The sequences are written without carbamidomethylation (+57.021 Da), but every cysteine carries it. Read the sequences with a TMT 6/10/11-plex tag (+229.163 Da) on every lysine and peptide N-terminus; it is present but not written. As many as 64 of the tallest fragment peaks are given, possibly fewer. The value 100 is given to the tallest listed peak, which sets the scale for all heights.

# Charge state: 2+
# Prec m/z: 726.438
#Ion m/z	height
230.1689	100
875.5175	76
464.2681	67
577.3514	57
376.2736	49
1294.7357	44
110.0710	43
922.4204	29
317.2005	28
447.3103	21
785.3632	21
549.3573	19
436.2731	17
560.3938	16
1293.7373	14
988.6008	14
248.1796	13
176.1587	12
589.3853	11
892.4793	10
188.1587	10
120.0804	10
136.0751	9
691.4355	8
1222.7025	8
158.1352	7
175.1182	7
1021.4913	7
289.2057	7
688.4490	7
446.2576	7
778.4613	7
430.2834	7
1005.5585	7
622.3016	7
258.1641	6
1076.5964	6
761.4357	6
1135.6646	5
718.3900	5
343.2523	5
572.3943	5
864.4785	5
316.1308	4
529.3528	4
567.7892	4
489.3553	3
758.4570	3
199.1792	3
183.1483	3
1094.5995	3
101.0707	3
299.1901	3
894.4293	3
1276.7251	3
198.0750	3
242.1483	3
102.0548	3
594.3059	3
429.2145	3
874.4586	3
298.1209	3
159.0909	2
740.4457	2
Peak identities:
- y1, 376.27
- y2, 447.31
- y3, 560.39
- y4, 691.44
- y5, 778.46
- y6, 875.52
- y7, 988.60
- y8, 1135.66
- b1, 317.20
- b2, 464.27
- b3, 577.35
- b5, 761.44
- b6, 892.48
- b7, 1005.56
- b8, 1076.60
- y2-NH3, 430.28
- b2-H2O, 446.26
- b6-H2O, 874.46
- a1, 289.21
- a2, 436.27
- a3, 549.36
- a6, 864.48
- internal PSM-H2O, 298.12
- internal PSM, 316.13
- internal LPSM, 429.21
- imm(F), 120.08
- whole tag, 230.17
Matches:
- SFLPSMLAK | 99%
Modified residues: only the fixed ones
Calculated mass: 1450.8624 Da
Explained intensity: 64%
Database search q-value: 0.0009
Residues whose order the peaks leave open: none

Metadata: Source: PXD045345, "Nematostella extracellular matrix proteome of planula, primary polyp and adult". In terms of species, the sample is from Nematostella vectensis. Digestion of the proteins employed trypsin. Source instrument: Q Exactive.